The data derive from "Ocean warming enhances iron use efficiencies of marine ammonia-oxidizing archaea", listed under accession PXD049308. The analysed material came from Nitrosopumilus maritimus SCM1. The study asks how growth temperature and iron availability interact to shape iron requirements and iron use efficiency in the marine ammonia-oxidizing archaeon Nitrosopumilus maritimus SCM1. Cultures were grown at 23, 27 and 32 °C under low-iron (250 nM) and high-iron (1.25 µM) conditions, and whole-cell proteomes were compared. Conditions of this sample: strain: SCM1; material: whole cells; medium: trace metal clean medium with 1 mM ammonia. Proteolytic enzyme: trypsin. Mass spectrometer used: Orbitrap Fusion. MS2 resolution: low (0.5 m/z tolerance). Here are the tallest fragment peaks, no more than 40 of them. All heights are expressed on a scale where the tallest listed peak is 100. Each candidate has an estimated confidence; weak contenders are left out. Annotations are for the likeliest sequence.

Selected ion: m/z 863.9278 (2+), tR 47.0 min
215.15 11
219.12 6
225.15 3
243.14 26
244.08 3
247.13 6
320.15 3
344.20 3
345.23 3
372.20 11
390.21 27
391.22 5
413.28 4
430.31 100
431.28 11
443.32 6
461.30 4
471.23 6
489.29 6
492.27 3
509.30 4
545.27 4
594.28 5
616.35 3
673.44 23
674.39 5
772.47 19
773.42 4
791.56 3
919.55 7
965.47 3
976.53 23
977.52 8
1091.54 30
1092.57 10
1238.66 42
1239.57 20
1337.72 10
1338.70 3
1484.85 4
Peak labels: 215.15 a_2, 225.15 b_2-18, 243.14 b_2, 372.20 b_3-18, 390.21 b_3, 391.22 b_3 13C, 413.28 y_4-17, 430.31 y_4, 431.28 y_4 13C, 461.30 a_4, 471.23 b_4-18, 489.29 b_4, 545.27 y_5, 616.35 y_6, 673.44 y_7, 674.39 y_7 13C, 772.47 y_8, 773.42 y_8 13C, 919.55 y_9, 976.53 y_10, 977.52 y_10 13C, 1091.54 y_11, 1092.57 y_11 13C, 1238.66 y_12, 1239.57 y_12 13C, 1337.72 y_13, 1338.70 y_13 13C, 1484.85 y_14
Peptide matches:
  ELFVFDGFVGADPGTR - high
PTMs: none
Monoisotopic mass: 1725.8362 Da
Precursor mass error: +2.8 ppm
Intensity explained: 90%
Bonds covered: 11 of 15
Source protein: Phosphoenolpyruvate carboxykinase (ATP) (pckA, A9A589)
Protein positions: 75-90
Organism: Nitrosopumilus maritimus